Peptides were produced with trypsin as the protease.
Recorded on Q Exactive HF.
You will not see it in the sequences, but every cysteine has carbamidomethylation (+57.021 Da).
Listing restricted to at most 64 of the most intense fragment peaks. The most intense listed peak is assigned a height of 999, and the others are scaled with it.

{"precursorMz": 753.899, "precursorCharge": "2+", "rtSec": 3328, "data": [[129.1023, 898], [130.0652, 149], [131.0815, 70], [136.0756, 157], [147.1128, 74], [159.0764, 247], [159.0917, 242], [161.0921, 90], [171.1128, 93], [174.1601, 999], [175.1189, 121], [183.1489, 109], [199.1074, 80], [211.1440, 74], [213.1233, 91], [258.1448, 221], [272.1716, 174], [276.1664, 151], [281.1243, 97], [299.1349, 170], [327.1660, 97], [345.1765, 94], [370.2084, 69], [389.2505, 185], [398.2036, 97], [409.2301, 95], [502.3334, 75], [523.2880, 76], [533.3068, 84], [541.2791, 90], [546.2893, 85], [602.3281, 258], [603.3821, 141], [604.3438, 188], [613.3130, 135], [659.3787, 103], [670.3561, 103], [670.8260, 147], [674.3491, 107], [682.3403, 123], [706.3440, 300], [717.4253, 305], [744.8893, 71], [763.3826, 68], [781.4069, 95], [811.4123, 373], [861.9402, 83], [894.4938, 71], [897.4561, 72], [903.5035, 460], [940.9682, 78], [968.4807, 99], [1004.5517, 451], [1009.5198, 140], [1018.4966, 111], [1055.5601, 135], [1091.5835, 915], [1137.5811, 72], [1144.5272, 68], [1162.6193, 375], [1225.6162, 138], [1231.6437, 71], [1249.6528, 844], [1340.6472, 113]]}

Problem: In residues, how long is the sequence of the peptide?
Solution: 14 residues long.

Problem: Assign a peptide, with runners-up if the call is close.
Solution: TGVSASTWNTIITR (confident)

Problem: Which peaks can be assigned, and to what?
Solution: 175.1189 [y1+ +R], 276.1664 [y2+ +T], 389.2505 [y3+ +I], 502.3334 [y4+ +I], 603.3821 [y5+ +T], 717.4253 [y6+ +N], 903.5035 [y7+ +W], 1004.5517 [y8+ +T], 1091.5835 [y9+ +S], 1162.6193 [y10+ +A], 1249.6528 [y11+ +S], 159.0764 [b2+ +TG], 258.1448 [b3+ +V], 345.1765 [b4+ +S], 327.1660 [b4-H2O+], 398.2036 [b5-H2O+], 131.0815 [a2+], 744.8893 [precursor-H2O++], 159.0917 [W immonium]

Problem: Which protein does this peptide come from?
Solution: LysM peptidoglycan-binding domain-containing protein (OOJ94_06925, A0AAX6LDE9, Lactiplantibacillus pentosus), residues 214 to 227 (shared; other genes: 12).

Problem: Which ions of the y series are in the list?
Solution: y1, y2, y3, y4, y5, y6, y7, y8, y9, y10 and y11.

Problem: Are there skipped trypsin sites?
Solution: None.